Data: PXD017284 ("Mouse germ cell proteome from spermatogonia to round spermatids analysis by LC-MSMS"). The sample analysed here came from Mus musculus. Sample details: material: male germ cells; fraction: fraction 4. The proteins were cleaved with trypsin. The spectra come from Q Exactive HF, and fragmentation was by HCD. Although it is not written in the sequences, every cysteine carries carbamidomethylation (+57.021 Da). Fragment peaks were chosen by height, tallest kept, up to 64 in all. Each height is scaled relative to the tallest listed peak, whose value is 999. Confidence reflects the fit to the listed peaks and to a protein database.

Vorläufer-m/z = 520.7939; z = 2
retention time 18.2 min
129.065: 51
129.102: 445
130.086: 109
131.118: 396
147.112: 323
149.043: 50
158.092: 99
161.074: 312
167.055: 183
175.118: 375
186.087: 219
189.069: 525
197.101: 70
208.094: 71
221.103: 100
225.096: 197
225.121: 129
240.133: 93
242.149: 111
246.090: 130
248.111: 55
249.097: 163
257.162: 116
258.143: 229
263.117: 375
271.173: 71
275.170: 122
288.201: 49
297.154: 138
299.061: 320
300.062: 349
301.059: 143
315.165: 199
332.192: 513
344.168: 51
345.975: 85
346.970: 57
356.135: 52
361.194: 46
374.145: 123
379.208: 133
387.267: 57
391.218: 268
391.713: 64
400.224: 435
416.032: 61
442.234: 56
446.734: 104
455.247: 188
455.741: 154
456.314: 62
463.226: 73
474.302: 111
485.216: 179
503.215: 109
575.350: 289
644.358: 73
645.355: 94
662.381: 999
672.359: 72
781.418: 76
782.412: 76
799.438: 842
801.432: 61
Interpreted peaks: y_1 = 175.118 | y_2 = 288.201 | y_3 = 387.267 | y_4 = 474.302 | y_5 = 575.350 | y_6 = 662.381 | y_7 = 799.438 | y_7(2+) = 400.224 | b_2 = 242.149 | b_3 = 379.208 | y_1-NH3 = 158.092 | y_2-NH3 = 271.173 | y_6-NH3 = 645.355 | y_7-NH3 = 782.412 | y_7-H2O(2+) = 391.218 | y_7-NH3(2+) = 391.713 | y_8-H2O(2+) = 455.247 | y_8-NH3(2+) = 455.741 | b_2-NH3 = 225.121 | b_3-H2O = 361.194
Best candidate: LQHSTSVLR
Probability correct: 0.99
Monoisotopic mass: 1039.5774 Da; Backbone bonds with an ion: 7 of 8; Protein: IQ motif and SEC7 domain-containing protein 1 (Iqsec1, Q8R0S2); Residues: 83-91